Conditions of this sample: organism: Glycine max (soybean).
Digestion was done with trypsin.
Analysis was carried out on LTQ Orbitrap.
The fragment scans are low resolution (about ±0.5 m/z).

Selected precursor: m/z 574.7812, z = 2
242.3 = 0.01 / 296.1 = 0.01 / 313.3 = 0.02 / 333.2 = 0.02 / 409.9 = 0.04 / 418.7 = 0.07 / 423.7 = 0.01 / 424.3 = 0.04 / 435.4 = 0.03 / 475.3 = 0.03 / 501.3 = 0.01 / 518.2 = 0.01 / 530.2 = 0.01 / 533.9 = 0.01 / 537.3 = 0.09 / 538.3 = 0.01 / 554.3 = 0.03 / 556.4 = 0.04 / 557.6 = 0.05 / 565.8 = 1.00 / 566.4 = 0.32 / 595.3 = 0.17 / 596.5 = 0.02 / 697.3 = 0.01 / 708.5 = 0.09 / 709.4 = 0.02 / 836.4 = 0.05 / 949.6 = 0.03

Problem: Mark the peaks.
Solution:
435.4	y3 +C[Carbamidomethyl]QK
595.3	y4 +C[Carbamidomethyl]
708.5	y5 +I
836.4	y6 +Q
418.7	y6++
949.6	y7 +I
475.3	y7++
313.3	b3 +QAI
424.3	b4-NH3
537.3	b5-NH3
565.8	parent-H2O++
538.3	b5-NH3 M+1
596.5	y4 M+1
709.4	y5 M+1

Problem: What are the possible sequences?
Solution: QAIQIC[Carbamidomethyl]C[Carbamidomethyl]QK (prob. 99%)

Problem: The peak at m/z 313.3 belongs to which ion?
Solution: At m/z 313.3 the ion is b3, which denotes the first 3 residues (QAI), charge 1+.

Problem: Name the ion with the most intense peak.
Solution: The annotation at m/z 565.8 is parent-H2O++, which stands for the whole peptide after loss of water.